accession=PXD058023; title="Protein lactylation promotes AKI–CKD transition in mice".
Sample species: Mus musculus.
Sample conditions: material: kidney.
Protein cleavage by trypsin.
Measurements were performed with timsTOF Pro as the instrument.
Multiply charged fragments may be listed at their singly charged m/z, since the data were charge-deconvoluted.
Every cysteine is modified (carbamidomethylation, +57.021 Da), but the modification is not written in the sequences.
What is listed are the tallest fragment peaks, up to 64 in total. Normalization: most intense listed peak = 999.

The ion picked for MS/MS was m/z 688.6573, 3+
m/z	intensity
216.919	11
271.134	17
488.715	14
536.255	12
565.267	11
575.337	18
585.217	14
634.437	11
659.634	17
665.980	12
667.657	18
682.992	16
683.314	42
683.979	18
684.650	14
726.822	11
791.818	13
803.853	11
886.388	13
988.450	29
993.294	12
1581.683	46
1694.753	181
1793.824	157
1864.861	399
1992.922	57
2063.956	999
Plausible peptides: {"AQAVLEEDHYGM[Oxidation]EDVK[hydroxyisobutyryl]K": 0.75, "AQAVLEEDHYGM[Oxidation]EDVKK[hydroxyisobutyryl]": 0.10}
The peaks do not settle the modification site.
Source protein: Lon protease homolog, mitochondrial (Lonp1, Q8CGK3) | Taxon: Mus musculus
Fragment matches under the best match:
536.255 → y8++
575.337 → y4+
726.822 → y11++
988.450 → y16-NH3++
1581.683 → y12+
1694.753 → y13+
1793.824 → y14+
1864.861 → y15+
1992.922 → y16+
2063.956 → prec+